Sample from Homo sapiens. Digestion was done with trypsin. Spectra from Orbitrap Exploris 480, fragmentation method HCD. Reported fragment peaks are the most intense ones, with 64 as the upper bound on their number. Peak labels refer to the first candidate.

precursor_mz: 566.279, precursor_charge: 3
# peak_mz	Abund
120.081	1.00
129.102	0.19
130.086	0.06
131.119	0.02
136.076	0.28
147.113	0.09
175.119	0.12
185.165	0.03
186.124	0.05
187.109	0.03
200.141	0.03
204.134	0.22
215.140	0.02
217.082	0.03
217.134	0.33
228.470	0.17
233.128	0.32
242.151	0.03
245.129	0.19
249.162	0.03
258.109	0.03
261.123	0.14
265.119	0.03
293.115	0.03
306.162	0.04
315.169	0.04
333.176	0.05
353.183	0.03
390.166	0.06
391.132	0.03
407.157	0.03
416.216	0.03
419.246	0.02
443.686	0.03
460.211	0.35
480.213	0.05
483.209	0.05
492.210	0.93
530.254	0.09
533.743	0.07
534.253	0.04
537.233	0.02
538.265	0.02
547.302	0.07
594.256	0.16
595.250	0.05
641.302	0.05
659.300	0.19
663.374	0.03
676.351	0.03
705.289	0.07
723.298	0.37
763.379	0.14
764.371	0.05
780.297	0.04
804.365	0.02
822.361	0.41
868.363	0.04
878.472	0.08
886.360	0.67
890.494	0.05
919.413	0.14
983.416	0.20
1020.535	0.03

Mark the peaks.
* 175.12 = y1
* 306.16 = y2
* 419.25 = y3
* 547.30 = y4
* 676.35 = y5
* 763.38 = y6
* 258.11 = b2
* 353.18 = b3-H2O
* 120.08 = imm F

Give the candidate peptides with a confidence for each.
QEITFTDVSEQLMR
P(correct): 99%
Other candidates: none close

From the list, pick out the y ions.
y1, y2, y3, y4, y5 and y6.

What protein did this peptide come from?
Zinc finger protein 148 (ZNF148, Q9UQR1), residues 116 to 129.

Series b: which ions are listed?
b2.